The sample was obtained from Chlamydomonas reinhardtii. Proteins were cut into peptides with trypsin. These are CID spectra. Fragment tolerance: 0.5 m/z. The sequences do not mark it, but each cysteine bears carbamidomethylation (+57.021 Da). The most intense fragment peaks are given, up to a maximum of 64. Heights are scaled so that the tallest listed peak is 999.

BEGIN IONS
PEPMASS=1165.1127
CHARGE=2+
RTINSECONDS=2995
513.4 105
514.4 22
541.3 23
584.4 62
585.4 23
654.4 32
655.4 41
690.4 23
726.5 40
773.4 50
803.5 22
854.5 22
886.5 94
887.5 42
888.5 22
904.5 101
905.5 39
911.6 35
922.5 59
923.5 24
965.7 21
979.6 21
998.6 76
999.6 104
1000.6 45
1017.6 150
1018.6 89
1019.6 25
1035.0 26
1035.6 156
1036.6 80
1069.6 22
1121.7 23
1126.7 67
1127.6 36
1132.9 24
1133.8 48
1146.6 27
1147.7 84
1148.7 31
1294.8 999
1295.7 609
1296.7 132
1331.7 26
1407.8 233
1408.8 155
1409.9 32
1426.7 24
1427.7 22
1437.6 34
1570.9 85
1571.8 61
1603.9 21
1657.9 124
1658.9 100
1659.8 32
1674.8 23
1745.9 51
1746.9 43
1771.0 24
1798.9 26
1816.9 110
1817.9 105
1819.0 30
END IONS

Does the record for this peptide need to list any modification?
Nope.

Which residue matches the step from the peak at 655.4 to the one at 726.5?
The match is alanine (A): gap 71.1, residue mass 71.0.

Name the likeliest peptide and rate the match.
SGAEITLSYLPAGASGGAAAAPAAVR
P(correct): 99%

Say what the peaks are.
{"y5": 513.4, "y6": 584.4, "y7": 655.4, "y8": 726.5, "y10": 854.5, "y11": 911.6, "y12": 998.6, "y13": 1069.6, "y14": 1126.7, "y16": 1294.8, "y17": 1407.8, "y18": 1570.9, "y19": 1657.9, "y20": 1771.0, "y20^2+": 886.5, "y25^2+": 1121.7, "b9": 922.5, "b10": 1035.6, "b14": 1331.7, "b18": 1603.9, "b19": 1674.8, "b20": 1745.9, "b21": 1816.9, "b6-H2O": 541.3, "b7-H2O": 654.4, "b9-H2O": 904.5, "b10-H2O": 1017.6, "b21-H2O": 1798.9, "y5 M+1": 514.4, "y6 M+1": 585.4, "b9-H2O M+1": 905.5, "b9 M+1": 923.5, "b10-H2O M+1": 1018.6, "b10 M+1": 1036.6, "y14 M+1": 1127.6, "y16 M+1": 1295.7, "y17 M+1": 1408.8, "y18 M+1": 1571.8, "y19 M+1": 1658.9, "b20 M+1": 1746.9, "b21 M+1": 1817.9}

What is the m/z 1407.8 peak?
m/z 1407.8 is y17: the last 17 residues (LPAGASGGAAAAPAAVR), charge 1+.